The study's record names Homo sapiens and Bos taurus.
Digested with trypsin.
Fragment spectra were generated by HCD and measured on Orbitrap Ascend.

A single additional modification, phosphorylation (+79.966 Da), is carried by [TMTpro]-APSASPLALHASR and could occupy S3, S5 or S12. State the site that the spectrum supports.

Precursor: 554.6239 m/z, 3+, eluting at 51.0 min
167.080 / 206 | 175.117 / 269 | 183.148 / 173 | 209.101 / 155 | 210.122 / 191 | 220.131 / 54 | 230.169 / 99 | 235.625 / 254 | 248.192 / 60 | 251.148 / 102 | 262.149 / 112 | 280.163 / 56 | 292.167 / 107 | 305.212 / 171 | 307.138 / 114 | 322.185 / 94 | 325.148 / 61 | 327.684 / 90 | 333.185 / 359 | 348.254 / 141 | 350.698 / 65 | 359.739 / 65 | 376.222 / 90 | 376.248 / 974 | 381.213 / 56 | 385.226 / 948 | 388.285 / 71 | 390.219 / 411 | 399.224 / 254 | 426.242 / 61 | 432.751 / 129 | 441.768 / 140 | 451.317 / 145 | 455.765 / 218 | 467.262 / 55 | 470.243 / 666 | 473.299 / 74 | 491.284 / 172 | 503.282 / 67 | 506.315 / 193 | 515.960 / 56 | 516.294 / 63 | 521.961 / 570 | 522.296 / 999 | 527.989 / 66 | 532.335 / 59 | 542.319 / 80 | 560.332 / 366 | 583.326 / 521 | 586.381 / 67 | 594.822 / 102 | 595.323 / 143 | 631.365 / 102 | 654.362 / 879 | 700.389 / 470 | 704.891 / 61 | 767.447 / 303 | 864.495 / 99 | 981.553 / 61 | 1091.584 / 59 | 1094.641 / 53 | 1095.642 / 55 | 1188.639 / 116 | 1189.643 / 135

b3 at 560.332 and b4 at 631.365 can be explained by S5 but not by S3. What is seen for y4 at 470.243, y5 at 583.326 and y6 at 654.362 fits S5 and does not fit S12. The modification is on S5: [TMTpro]-APSAS[Phospho]PLALHASR.

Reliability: firm
Peak annotations: 175.12 y1, 209.10 HA internal, 235.63 y4²⁺, 251.15 LH internal, 262.15 y2, 292.17 y5²⁺, 305.21 whole tag, 322.19 ALH internal, 327.68 y6²⁺, 333.19 y3, 348.25 a1, 376.25 b1, 432.75 y8²⁺, 467.26 y9-H3PO4²⁺, 470.24 y4, 473.30 b2, 521.96 p-H3PO4³⁺, 522.30 p-H3PO4³⁺ 13C, 532.34 a3, 542.32 b3-H2O, 560.33 b3, 583.33 y5, 594.82 y12-H3PO4²⁺, 595.32 y12-H3PO4²⁺ 13C, 631.37 b4, 654.36 y6, 700.39 b5-H3PO4, 767.45 y7, 864.50 y8, 981.55 b8-H3PO4, 1091.58 y11-H3PO4, 1094.64 b9-H3PO4, 1095.64 b9-H3PO4 13C, 1188.64 y12-H3PO4, 1189.64 y12-H3PO4 13C